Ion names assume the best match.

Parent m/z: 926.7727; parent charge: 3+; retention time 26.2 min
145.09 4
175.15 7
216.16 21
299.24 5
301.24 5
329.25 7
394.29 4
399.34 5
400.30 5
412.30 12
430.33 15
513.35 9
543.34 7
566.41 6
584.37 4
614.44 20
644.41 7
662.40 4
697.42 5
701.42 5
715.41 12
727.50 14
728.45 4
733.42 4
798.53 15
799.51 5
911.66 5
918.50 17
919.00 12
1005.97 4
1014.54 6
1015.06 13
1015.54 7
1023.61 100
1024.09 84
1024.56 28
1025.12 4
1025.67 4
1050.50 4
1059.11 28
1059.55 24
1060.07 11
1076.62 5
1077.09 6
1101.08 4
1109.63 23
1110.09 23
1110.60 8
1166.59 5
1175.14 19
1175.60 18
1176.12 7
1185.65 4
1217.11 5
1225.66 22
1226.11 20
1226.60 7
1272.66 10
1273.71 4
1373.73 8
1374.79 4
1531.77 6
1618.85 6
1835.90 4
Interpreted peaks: 145.09 [b2] | 175.15 [y1] | 216.16 [b3] | 301.24 [a4] | 329.25 [b4] | 399.34 [y3] | 412.30 [b5-18] | 430.33 [b5] | 513.35 [y4] | 543.34 [b6-18] | 614.44 [y5] | 662.40 [b7] | 715.41 [b8-18] | 727.50 [y6] | 728.45 [y6 M+1] | 733.42 [b8] | 798.53 [y7] | 799.51 [y7 M+1] | 911.66 [y8] | 918.50 [y17^2] | 1014.54 [y19-18^2] | 1023.61 [y19^2] | 1059.11 [y20^2] | 1109.63 [y21^2] | 1175.14 [y22^2] | 1185.65 [y10] | 1225.66 [y23^2] | 1272.66 [y11] | 1273.71 [y11 M+1] | 1373.73 [y12] | 1374.79 [y12 M+1] | 1531.77 [y14] | 1618.85 [y15] | 1835.90 [y17]
Proposed peptide: SGALTMTAPIGC[Carbamidomethyl]SGTTSC[Carbamidomethyl]NLALTNSHR
Estimated probability: 99%
Modifications: carbamidomethylation on C12 and carbamidomethylation on C18 | Molecular formula: C111H188N36O41S3 | Error: +2.4 ppm | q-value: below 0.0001 | Measured neutral mass: 2777.296 Da | Order not shown by the fragments: S1-G2, P9-I10, G11-C12, G14-T15, C18-N19, S25-H26

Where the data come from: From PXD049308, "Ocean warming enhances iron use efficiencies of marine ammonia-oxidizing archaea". The sample was taken from Nitrosopumilus maritimus SCM1. Experimental condition: strain: SCM1; material: whole cells; medium: trace metal clean medium with 1 mM ammonia. The peptides result from digestion with trypsin. Instrument: Orbitrap Fusion. The fragment scans are low resolution (about ±0.5 m/z).